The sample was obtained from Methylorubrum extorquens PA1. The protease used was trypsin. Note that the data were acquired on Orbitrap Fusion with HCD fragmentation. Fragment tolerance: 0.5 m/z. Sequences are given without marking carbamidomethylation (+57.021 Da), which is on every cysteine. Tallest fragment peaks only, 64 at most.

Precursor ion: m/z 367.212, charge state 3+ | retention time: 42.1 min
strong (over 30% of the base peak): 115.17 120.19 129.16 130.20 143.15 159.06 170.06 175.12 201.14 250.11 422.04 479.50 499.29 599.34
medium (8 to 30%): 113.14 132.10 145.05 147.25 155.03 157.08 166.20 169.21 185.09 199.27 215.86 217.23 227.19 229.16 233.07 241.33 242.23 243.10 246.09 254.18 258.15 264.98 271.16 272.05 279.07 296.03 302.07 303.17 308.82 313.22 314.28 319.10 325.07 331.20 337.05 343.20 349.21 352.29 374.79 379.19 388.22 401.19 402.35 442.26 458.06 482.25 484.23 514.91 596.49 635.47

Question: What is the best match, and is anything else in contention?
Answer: AADLLGLDRR, probability 95%

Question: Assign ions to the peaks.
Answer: 115.17 [a2] | 143.15 [b2] | 175.12 [y1] | 258.15 [b3] | 271.16 [b6²⁺] | 308.82 [y5²⁺] | 331.20 [y2] | 422.04 [y7²⁺] | 479.50 [y8²⁺] | 484.23 [b5] | 514.91 [y9²⁺]

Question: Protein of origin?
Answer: ATP-binding protein (KEC54_18910, A0AAX3WAJ5), residues 211 to 220; the same sequence is also encoded elsewhere (other genes: 1).

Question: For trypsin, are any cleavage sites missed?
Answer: 1 in total, after R9.